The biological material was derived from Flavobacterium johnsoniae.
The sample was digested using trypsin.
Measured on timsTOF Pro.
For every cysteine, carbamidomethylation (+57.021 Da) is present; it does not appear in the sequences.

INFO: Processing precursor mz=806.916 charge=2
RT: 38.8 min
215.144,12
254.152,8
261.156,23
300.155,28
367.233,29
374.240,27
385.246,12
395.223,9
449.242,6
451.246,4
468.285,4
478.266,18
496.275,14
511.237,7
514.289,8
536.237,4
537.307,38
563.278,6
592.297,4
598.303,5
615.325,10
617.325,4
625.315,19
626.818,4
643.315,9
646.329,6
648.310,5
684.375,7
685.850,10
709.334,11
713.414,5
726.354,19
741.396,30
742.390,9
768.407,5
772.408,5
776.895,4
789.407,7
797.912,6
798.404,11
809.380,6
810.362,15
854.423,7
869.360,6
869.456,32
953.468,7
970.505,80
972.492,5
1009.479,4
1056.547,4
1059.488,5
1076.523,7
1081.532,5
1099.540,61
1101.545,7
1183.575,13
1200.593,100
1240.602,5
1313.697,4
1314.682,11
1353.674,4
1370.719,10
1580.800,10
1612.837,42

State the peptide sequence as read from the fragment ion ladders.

Taking the precursor at m/z 806.916 with its charge of 2+, we get a neutral mass of 1611.817 Da.

y fragments, read from the C-terminus, starting with one water and one proton (19.018):
y2 261.156: +242.138 = a gap that may be E + L/I, or K + N (this step gives no order)
y3 374.240: +113.084 = L/I
y4 537.307: +163.067 = Y
y5 684.375: +147.068 = F
y6 741.396: +57.021 = G
y7 869.456: +128.060 = Q
y8 970.505: +101.049 = T
y9 1099.540: +129.035 = E
y10 1200.593: +101.053 = T
y11 1313.697: +113.104 = L/I
y12 1370.719: +57.022 = G
MH+ - last y ion: 242.11 = a gap that may be N + Q (this step gives no order)

b series from the N-terminal end, starting value H+ (1.007):
b(n) 300.155: +299.148 = a gap that may be L/I + W (this step gives no order)
b(n) 514.289: +214.134 = a gap that may be L/I + T (this step gives no order)
b(n) 1076.523: +562.234 = an unresolved gap

Combined: (242.11 Da)GLTETQGFYL(242.138 Da). These steps give only the mass of each gap. L = Leu or Ile.

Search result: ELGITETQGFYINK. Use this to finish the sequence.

242.11: EL, 242.127 by calculation
242.138: NK, 242.138 by calculation
Its calculated mass is 1611.814 Da, and the precursor gives 1611.817.

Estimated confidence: 0.99
Fragment ions: {"y2": 261.16, "b3": 300.16, "y3": 374.24, "int. LGIT": 385.25, "b4-H2O": 395.22, "b5-H2O": 496.28, "b5": 514.29, "y4": 537.31, "b6-H2O": 625.32, "y5": 684.38, "y12(2+)": 685.85, "b7-H2O": 726.35, "y6": 741.40, "y13(2+)": 742.39, "precursor-H2O(2+)": 797.91, "precursor-NH3(2+)": 798.40, "b8-H2O": 854.42, "y7": 869.46, "y8-NH3": 953.47, "y8": 970.51, "b10-NH3": 1059.49, "b10": 1076.52, "y9-H2O": 1081.53, "y9": 1099.54, "y10-NH3": 1183.58, "y10": 1200.59, "y11": 1313.70, "y12-NH3": 1353.67, "y12": 1370.72, "precursor": 1612.84}